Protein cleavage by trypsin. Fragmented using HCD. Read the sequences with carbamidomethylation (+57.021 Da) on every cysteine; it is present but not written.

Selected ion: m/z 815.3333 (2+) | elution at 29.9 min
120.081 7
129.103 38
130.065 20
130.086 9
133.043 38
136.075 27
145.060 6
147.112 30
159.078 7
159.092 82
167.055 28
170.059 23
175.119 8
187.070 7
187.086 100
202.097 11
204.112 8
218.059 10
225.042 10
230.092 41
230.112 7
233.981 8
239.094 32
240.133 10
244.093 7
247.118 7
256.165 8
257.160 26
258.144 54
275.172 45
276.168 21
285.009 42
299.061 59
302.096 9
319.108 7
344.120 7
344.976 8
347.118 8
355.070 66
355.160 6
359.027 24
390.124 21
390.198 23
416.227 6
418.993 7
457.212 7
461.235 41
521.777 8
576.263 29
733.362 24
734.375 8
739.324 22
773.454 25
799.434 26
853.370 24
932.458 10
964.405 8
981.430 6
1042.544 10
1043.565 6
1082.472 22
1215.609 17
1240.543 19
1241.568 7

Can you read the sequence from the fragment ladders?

The precursor at m/z 815.3333 with charge 2+ has a neutral mass of 1628.652 Da.

From the C-terminus, the y series, with water plus one proton (19.018) as its origin:
y1 147.112: +128.094 = K
y2 275.172: +128.060 = Q
y3 390.198: +115.026 = D
y4 461.235: +71.037 = A
y5 576.263: +115.028 = D
y6 739.324: +163.061 = Y
y7 853.370: +114.046 = N
y8 981.430: +128.060 = Q
y9 1082.472: +101.042 = T
y11 1240.543: +158.071 = a gap (could be A + S, or G + T, in either order)
Remainder from the last y ion to MH+: 389.12 = an unassigned stretch

Beginning at a proton (1.007), read the b ions from the N-terminus:
b 230.092: +229.085 = a gap (could be D + N, in either order)
b 390.124: +160.032 = C(+57.02)

That gives (229.085 Da)C(158.071 Da)TQNYDADQK; these steps do not settle the rest.

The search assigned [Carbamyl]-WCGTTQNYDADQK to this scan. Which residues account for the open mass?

229.085 Da is [Carbamyl]-W, whose residues add up to 229.085.
158.071 Da is GT, whose residues add up to 158.069.
Whole peptide: calculated 1628.653 Da, measured 1628.652.

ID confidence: secure
Fragment matches: 159.092 is immonium W | 258.144 is y2-17 | 275.172 is y2 | 230.092 is b1 | 461.235 is y4 | 133.043 is immonium C(cam) | 129.103 is y1-18 | 147.112 is y1 | 576.263 is y5 | 136.075 is immonium Y | 257.160 is y2-18 | 853.370 is y7 | 390.198 is y3 | 1082.472 is y9 | 739.324 is y6 | 390.124 is b2 | 1240.543 is y11 | 202.097 is a1 | 302.096 is int(DAD) | 130.086 is y1-17 | 964.405 is y8-17 | 319.108 is int(CGT) | 981.430 is y8